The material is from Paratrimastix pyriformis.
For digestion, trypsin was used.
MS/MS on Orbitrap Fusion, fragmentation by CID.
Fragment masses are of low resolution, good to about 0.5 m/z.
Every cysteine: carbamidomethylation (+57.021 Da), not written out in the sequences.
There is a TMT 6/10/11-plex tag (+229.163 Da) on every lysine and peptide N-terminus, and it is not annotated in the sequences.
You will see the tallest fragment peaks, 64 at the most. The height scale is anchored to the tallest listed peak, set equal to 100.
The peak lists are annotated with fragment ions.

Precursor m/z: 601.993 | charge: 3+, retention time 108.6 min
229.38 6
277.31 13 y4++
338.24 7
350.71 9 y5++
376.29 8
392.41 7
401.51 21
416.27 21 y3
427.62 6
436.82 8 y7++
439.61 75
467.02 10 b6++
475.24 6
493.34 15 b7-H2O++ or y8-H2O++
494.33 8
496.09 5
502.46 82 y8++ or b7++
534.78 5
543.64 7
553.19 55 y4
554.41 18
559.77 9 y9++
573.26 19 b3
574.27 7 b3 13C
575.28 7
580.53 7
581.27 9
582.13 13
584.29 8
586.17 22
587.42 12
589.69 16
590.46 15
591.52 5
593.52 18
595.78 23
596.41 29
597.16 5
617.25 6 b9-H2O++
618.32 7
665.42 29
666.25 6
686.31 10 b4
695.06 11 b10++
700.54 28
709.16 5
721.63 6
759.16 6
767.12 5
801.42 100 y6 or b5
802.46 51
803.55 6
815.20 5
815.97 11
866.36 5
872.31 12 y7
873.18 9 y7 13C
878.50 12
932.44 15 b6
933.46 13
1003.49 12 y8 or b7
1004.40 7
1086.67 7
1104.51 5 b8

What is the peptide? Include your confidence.
TLELDMATFHQLR 0.99

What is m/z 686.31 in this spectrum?
That's b4 at m/z 686.31, in other words the first 4 residues (TLEL), charge 1+.

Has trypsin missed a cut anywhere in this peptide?
It has none.

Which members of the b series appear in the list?
b3, b4, b6, b8 and b10.